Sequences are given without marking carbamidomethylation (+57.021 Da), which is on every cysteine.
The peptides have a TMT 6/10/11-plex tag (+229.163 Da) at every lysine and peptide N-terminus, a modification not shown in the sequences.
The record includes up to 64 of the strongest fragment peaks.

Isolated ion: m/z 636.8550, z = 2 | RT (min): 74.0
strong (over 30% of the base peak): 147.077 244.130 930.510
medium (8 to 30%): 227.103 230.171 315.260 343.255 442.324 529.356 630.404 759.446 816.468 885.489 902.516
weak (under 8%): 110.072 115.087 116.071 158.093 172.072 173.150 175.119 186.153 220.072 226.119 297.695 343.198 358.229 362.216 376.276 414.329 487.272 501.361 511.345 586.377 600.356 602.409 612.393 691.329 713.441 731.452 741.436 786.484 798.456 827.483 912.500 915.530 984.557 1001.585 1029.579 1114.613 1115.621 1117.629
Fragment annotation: y1 = 147.077 | y2 = 244.130 | y3 = 343.198 | b1 = 343.255 | b2 = 442.324 | b3 = 529.356 | b4 = 630.404 | b5 = 759.446 | b6 = 816.468 | b7 = 930.510 | b8 = 1029.579 | y2-H2O = 226.119 | y2-NH3 = 227.103 | b3-H2O = 511.345 | b4-H2O = 612.393 | b5-H2O = 741.436 | b6-H2O = 798.456 | b7-H2O = 912.500 | a1 = 315.260 | a2 = 414.329 | a3 = 501.361 | a4 = 602.409 | a5 = 731.452 | a7 = 902.516 | a8 = 1001.585 | internal-GN = 172.072 | intact tag = 230.171
Top hit: IVSTEGNVPQ (99%)
Chemical formula: C52[13C]4H94N13[15N]O19; Theoretical neutral mass: 1271.6924 Da; Matched intensity: 88%; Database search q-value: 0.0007; Observed mass: 1271.695 Da

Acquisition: Biological source: Saccharomyces cerevisiae. Sample conditions: strain: BY4743 (diploid); material: isolated nuclei. Proteolytic enzyme: trypsin. Instrument: Q Exactive.